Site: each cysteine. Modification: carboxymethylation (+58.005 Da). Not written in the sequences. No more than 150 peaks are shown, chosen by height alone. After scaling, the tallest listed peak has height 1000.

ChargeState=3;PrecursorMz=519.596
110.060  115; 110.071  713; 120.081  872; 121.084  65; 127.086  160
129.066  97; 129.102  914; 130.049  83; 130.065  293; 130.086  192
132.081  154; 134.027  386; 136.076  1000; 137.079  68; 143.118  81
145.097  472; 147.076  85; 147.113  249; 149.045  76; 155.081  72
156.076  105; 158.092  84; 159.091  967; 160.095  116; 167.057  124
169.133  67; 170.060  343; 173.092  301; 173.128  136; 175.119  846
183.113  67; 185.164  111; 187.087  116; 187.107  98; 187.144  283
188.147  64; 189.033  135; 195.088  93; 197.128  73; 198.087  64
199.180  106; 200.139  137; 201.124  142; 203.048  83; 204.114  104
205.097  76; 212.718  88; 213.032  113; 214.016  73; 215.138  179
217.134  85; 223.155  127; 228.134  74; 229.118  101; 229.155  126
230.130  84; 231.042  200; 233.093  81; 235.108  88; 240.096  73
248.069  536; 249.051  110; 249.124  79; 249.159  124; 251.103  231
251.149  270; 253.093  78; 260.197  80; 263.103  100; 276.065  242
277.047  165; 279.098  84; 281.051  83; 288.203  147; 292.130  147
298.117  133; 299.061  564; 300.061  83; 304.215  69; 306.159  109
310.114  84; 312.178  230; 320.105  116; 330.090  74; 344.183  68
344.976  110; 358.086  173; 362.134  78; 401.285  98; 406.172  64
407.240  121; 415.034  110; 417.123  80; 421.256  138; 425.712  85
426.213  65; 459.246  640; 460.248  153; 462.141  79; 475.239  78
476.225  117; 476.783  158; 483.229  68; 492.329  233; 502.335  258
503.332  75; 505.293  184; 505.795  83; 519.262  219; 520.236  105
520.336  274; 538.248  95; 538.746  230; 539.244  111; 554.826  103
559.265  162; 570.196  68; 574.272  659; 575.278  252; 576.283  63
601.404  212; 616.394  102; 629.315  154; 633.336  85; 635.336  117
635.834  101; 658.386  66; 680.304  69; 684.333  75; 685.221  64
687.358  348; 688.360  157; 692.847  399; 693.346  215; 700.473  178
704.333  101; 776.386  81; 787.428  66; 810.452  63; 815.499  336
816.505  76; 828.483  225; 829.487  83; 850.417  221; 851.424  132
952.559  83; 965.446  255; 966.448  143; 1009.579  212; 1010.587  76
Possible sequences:
  ATDCVGHDVVTLLR (high)
Theoretical neutral mass: 1555.7664 Da | Backbone bonds with an ion: 12 of 13 | From protein: hexokinase (HK1, F7A7M9) | Position in protein: 629-642 | Taxon: Callithrix jacchus | Precursor neutral mass: 1555.766 Da | Order not fixed by the main ion series: A1-T2
Fragment matches:
mz,ion
175.119,y1+
110.071,immonium H
145.097,a2+
692.847,y12++
815.499,y7+
173.092,b2+
502.335,y4+
693.346,y12++ iso1
1009.579,y9+
601.404,y5+
505.293,y9++
700.473,y6+
476.783,y8++
288.203,y2+
635.336,y11++
554.826,y10++
635.834,y11++ iso1
401.285,y3+
310.114,int GHD
158.092,y1-NH3+
505.795,y9++ iso1
952.559,y8+
816.505,y7+ iso1
1010.587,y9+ iso1
684.333,y12-NH3++
155.081,b2-H2O+

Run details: The study's record names Callithrix jacchus and Mus musculus. The sample: health: normal; time: adult; extract: postsynaptic density fraction. Digestion of the proteins employed trypsin. Instrument used: Q Exactive HF-X. Fragmentation used: HCD.